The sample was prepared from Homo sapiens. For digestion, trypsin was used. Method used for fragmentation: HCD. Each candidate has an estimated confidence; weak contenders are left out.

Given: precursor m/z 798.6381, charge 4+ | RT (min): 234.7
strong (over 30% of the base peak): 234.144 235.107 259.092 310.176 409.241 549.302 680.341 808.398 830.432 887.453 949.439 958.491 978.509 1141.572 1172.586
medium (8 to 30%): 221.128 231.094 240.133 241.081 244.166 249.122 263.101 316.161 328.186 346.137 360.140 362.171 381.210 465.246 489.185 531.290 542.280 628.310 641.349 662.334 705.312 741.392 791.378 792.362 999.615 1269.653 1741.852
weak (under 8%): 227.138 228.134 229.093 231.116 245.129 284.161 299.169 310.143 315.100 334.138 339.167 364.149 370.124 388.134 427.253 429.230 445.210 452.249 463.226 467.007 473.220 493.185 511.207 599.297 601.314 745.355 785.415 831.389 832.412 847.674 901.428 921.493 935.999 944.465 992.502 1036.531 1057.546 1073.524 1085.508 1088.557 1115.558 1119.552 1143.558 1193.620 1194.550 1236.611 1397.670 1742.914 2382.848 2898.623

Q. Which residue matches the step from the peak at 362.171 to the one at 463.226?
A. Observed difference: 101.055. Matching residue: threonine (T). Residue mass: 101.048.

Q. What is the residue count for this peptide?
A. A total of 27 residues.

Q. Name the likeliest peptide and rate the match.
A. VDFTEEEINNMKTELEKYGIQMPAFSK (almost certain)

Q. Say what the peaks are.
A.
234.14	y2
381.21	y3
452.25	y4
549.30	y5
680.34	y6
808.40	y7
921.49	y8
978.51	y9
1141.57	y10
1269.65	y11
1741.85	y15
362.17	b3
463.23	b4
531.29	y5-H2O
662.33	y6-H2O
791.38	y7-NH3
992.50	y17-NH3²⁺
445.21	b4-H2O
1397.67	b24-NH3²⁺
299.17	internal-GIQ
346.14	internal-DFT-H2O
360.14	internal-TEE
364.15	internal-DFT
370.12	internal-EEE-H2O
388.13	internal-EEE
473.22	internal-INNM
489.19	internal-TEEE

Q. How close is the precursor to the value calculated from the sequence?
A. Calculated m/z: 798.6373; error: +1.0 ppm.

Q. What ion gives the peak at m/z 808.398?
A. m/z 808.398 represents y7, namely the last 7 residues (QMPAFSK), charge 1+.

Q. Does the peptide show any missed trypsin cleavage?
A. Yes, 2; the enzyme did not cut after K12 and K17.

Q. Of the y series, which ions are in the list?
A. y2, y3, y4, y5, y6, y7, y8, y9, y10, y11 and y15.